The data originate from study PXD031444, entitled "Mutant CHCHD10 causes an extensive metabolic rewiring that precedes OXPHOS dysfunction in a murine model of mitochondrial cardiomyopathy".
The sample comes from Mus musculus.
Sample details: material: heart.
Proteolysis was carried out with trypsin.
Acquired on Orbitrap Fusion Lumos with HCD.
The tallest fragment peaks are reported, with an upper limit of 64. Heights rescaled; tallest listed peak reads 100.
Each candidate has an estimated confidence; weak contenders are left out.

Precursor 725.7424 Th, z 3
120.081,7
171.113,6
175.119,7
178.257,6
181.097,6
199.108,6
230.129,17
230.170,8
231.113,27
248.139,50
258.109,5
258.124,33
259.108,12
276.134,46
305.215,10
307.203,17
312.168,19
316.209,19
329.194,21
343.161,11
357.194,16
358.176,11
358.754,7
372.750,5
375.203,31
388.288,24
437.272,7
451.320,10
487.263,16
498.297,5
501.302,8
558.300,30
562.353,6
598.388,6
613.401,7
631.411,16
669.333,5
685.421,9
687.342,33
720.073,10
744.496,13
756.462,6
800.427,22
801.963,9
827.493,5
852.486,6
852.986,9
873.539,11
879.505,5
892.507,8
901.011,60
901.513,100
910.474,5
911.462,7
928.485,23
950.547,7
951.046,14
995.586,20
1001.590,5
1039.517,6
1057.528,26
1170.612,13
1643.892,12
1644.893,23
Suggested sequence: QFVPTK[TMTpro]IEQIEAGTPGR
Confidence: 99%
Other contenders: none found
Modifications: a TMTpro tag on K6
Calculated monoisotopic mass: 2174.2020 Da
Error: +1.5 ppm
Share of listed intensity explained: 73%
Cleavages seen: 13 of 16
Protein match: Thioredoxin reductase 1, cytoplasmic (Txnrd1, Q9JMH6)
Protein positions: 364-380
Species: Mus musculus
Measured neutral mass: 2174.205 Da
Residues whose order the peaks leave open: Q1-F2, G13-T14, P15-G16
Fragment matches:
* 901.513 = y14(2+) M+1
* 901.011 = y14(2+)
* 248.139 = a2
* 276.134 = b2
* 258.124 = b2-H2O
* 687.342 = y7
* 375.203 = b3
* 558.300 = y6
* 1057.528 = y10
* 928.485 = y9
* 800.427 = y8
* 329.194 = y3
* 312.168 = y3-NH3
* 357.194 = b3-H2O
* 631.411 = PTK[TMTpro] internal
* 487.263 = y5
* 951.046 = y15(2+) M+1
* 1170.612 = y11
* 744.496 = PTK[TMTpro]I internal
* 259.108 = b2-NH3
* 358.176 = b3-NH3
* 873.539 = PTK[TMTpro]IE internal
* 305.215 = tag ion
* 720.073 = p-NH3(3+)
* 801.963 = y12(2+)
* 852.986 = y13(2+) M+1
* 175.119 = y1
* 911.462 = y9-NH3
* 950.547 = y15(2+)
* 120.081 = immonium F
* 613.401 = PTK[TMTpro]-H2O internal
* 171.113 = PT-CO internal
* 181.097 = PT-H2O internal
* 1039.517 = y10-H2O
* 852.486 = y13(2+)
* 199.108 = PT internal
* 669.333 = y7-H2O
* 910.474 = y9-H2O
* 1001.590 = PTK[TMTpro]IEQ internal
* 258.109 = EQ internal